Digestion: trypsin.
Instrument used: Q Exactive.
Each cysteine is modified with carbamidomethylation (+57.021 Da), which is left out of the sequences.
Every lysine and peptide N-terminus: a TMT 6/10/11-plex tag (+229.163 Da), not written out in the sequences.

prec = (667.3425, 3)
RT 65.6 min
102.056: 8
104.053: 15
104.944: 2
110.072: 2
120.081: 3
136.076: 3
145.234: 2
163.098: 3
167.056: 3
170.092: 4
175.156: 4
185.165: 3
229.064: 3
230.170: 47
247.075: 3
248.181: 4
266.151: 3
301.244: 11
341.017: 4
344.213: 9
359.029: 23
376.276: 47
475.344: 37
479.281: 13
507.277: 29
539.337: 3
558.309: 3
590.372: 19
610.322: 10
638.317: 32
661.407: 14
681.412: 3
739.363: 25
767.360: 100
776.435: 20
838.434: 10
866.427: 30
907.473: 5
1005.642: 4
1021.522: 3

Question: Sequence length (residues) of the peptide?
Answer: 14 residues in total.

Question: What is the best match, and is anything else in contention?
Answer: {"GGYMEVINMDADVK": "very strong"}

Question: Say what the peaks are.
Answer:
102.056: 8 [immonium E]
104.053: 15 [immonium M]
104.944: 2 [unknown]
110.072: 2 [unknown]
120.081: 3 [unknown]
136.076: 3 [immonium Y]
145.234: 2 [unknown]
163.098: 3 [unknown]
167.056: 3 [unknown]
170.092: 4 [unknown]
175.156: 4 [unknown]
185.165: 3 [unknown]
229.064: 3 [unknown]
230.170: 47 [intact tag]
247.075: 3 [internal MD]
248.181: 4 [unknown]
266.151: 3 [unknown]
301.244: 11 [unknown]
341.017: 4 [unknown]
344.213: 9 [b(2)]
359.029: 23 [unknown]
376.276: 47 [y(1)]
475.344: 37 [y(2)]
479.281: 13 [a(3)]
507.277: 29 [b(3)]
539.337: 3 [unknown]
558.309: 3 [unknown]
590.372: 19 [y(3)]
610.322: 10 [a(4)]
638.317: 32 [b(4)]
661.407: 14 [y(4)]
681.412: 3 [unknown]
739.363: 25 [a(5)]
767.360: 100 [b(5)]
776.435: 20 [y(5)]
838.434: 10 [a(6)]
866.427: 30 [b(6)]
907.473: 5 [y(6)]
1005.642: 4 [unknown]
1021.522: 3 [y(7)]